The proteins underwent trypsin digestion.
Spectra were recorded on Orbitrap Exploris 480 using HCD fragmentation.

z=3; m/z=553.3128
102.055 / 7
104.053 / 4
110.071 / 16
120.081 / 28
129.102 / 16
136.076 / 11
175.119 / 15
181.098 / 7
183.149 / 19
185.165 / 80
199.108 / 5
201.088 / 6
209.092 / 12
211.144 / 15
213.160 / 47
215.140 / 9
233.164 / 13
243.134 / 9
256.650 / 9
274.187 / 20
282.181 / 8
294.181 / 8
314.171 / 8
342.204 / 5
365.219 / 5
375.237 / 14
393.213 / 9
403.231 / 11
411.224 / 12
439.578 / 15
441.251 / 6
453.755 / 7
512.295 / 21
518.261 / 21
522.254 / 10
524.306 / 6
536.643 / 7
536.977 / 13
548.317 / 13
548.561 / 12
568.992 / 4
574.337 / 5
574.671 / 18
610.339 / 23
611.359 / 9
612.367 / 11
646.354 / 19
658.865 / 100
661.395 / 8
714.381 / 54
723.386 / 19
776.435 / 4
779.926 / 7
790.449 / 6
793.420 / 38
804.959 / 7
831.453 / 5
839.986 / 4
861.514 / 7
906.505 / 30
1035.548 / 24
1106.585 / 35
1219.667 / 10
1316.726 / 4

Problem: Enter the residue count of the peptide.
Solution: Residue count: 14.

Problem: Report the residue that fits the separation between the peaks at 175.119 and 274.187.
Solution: The difference is 99.068, which corresponds to valine (V), residue mass 99.068.

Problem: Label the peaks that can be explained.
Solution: [(175.12, "y1 +R"), (274.19, "y2 +V"), (403.23, "y3 +E"), (518.26, "y4 +D"), (646.35, "y5 +K"), (793.42, "y6 +F"), (906.51, "y7 +L"), (453.76, "y7²⁺"), (1035.55, "y8 +E"), (1106.59, "y9 +A"), (1219.67, "y10 +L"), (610.34, "y10²⁺"), (1316.73, "y11 +P"), (658.87, "y11²⁺"), (439.58, "y11³⁺"), (723.39, "y12²⁺ +E"), (779.93, "y13²⁺ +L"), (213.16, "b2 +VL"), (342.20, "b3 +E"), (714.38, "y12-H2O²⁺"), (185.17, "a2"), (183.15, "int. PL-CO"), (201.09, "int. AE"), (211.14, "int. PL"), (215.14, "int. LE-CO"), (243.13, "int. LE"), (282.18, "int. PLA"), (314.17, "int. LAE"), (411.22, "int. EPLA"), (524.31, "int. PLAEL"), (102.06, "E immonium"), (120.08, "F immonium")]

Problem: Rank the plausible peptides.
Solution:
- VLEPLAELFKDEVR 0.99